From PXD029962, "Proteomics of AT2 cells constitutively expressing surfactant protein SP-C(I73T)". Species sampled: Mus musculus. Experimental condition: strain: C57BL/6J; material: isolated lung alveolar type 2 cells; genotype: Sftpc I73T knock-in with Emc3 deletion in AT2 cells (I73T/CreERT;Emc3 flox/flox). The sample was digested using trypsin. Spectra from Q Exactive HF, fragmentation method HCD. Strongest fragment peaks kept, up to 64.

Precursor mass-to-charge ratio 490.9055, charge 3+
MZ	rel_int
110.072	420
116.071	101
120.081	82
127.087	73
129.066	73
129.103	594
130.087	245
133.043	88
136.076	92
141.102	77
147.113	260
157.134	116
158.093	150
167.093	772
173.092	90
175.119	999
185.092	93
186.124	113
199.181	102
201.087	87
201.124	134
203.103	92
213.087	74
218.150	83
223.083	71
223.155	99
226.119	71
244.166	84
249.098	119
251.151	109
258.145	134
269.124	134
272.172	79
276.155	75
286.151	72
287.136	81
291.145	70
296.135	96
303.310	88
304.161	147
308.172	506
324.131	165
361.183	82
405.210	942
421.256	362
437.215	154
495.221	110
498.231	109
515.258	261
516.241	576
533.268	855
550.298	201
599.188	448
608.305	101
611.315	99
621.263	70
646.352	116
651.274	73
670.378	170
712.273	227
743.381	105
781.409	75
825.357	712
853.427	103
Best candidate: [Carbamidomethyl]-ILHEC[Carbamidomethyl]DLQTER 50%; alternatively ILH[Carbamidomethyl]EC[Carbamidomethyl]DLQTER 20%; alternatively something else 30%
The site of the modification is ambiguous.
Precursor neutral mass: 1469.695 Da
Annotation for the first candidate:
- 110.072: Imm-H
- 133.043: Imm-C(cam)
- 158.093: y(1)-NH3
- 175.119: y(1)
- 223.155: int. LH-CO
- 251.151: int. LH
- 286.151: y(2)-H2O
- 287.136: y(2)-NH3
- 304.161: y(2)
- 405.210: y(3)
- 421.256: b(3)
- 515.258: y(4)-H2O
- 516.241: y(4)-NH3
- 533.268: y(4)
- 550.298: b(4)
- 646.352: y(5)
- 825.357: b(6)